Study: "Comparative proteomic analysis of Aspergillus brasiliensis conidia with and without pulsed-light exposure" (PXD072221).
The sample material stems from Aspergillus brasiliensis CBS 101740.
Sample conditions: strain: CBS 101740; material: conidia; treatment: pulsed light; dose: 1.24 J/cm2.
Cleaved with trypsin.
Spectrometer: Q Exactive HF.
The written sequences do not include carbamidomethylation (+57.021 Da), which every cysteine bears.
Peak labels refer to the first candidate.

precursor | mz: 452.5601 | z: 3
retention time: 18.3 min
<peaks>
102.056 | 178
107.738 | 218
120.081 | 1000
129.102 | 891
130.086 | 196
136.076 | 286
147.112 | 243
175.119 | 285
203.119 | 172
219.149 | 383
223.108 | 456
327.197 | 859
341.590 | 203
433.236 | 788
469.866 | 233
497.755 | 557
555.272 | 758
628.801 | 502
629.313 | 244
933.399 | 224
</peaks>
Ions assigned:
175.119 → y1 +R
327.197 → y5++
433.236 → y7++ +PD
497.755 → y8++ +E
555.272 → y9++ +D
628.801 → y10++ +F
219.149 → a2
102.056 → imm. E
120.081 → imm. F
Candidates, best first:
* VFDEPDRPQPR	99%
Molecular formula: C59H90N18O19
Monoisotopic mass: 1354.6630 Da
Mass error: -3.3 ppm
Matched intensity: 61%
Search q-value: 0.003
From protein: Aspartate-semialdehyde dehydrogenase (ASPBRDRAFT_51001, A0A1L9V2Q8)
Residues: 296-306
Neutral mass: 1354.658 Da
Order not shown by the fragments: P5-D6, R7-P10